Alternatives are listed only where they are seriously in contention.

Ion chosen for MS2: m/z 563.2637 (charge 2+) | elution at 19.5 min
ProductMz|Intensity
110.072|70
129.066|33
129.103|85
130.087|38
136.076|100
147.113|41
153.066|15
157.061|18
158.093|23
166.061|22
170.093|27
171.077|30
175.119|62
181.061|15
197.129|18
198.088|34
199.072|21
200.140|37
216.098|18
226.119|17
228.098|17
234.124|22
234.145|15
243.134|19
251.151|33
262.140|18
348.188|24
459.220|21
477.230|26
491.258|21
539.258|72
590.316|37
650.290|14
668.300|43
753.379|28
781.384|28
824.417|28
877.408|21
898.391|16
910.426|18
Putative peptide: QSELESNYR (almost certain, 99%)
Chemical formula: C46H72N14O19 | Precursor mass error: +2.7 ppm | Matched intensity: 35% | Bond coverage: 5 of 8 | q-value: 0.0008 | Measured neutral mass: 1124.513 Da
Peak identities:
Imm-Y	136.08
y1-NH3	158.09
y1	175.12
b2-H2O	198.09
b2-NH3	199.07
b2	216.10
y4	539.26
y5-H2O	650.29
y5	668.30
y6	781.38
y7	910.43

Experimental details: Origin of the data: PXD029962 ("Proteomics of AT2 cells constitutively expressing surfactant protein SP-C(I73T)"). Sample: Mus musculus. Experimental condition: strain: C57BL/6J; material: isolated lung alveolar type 2 cells; genotype: Sftpc I73T knock-in with Emc3 deletion in AT2 cells (I73T/CreERT;Emc3 flox/flox). The digestion used trypsin. The spectra come from Q Exactive HF, and fragmentation was by HCD.